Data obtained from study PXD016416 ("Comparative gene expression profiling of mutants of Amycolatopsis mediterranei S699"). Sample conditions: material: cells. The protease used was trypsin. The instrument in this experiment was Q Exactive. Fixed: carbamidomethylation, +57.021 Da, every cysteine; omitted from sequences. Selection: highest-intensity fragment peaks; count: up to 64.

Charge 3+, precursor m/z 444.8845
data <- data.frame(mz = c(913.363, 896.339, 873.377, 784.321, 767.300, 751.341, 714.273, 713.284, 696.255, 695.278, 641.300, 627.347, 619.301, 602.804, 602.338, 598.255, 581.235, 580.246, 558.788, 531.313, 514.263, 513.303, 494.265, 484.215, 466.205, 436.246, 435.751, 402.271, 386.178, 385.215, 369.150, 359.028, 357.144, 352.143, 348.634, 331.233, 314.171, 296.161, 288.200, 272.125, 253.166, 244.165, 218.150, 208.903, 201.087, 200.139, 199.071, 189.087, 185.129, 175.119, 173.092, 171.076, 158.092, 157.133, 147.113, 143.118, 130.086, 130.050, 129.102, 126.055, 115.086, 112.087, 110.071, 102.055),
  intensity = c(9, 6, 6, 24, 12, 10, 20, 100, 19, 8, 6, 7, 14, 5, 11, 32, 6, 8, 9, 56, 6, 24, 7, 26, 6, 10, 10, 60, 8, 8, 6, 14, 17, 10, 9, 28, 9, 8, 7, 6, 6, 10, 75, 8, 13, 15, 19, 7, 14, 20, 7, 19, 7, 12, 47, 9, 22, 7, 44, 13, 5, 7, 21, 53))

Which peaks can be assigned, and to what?
y1 147.113
y2 218.150
y3 331.233
y4 402.271
y5 531.313
y9^2 494.265
y10^2 558.788
y1-H2O 129.102
y1-NH3 130.086
y2-H2O 200.139
y5-H2O 513.303
b2-H2O 199.071
b4-H2O 484.215
b5-H2O 598.255
b6-H2O 713.284
b6-NH3 714.273
b6-H2O^2 357.144
b7-H2O 784.321
b8-H2O 913.363
a1 102.055
a2 189.087
internal AL-CO 157.133
internal AE-CO 173.092
internal AL 185.129
internal AE 201.087
internal AEA 272.125
internal EAL-H2O 296.161
internal EAL 314.171
internal RND 386.178
imm R-NH3 112.087

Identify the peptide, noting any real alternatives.
ESERNDAEALAK, firm, 99%

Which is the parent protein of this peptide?
Cytochrome bc1 complex Rieske iron-sulfur subunit (RAM_11215, A0A9R0NU92), residues 259 to 270.

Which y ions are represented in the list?
y1, y2, y3, y4, y5, y9 and y10.

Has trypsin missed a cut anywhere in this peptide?
1 (after R4).

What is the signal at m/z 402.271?
m/z 402.271 = y4; the last 4 residues (ALAK), charge 1+.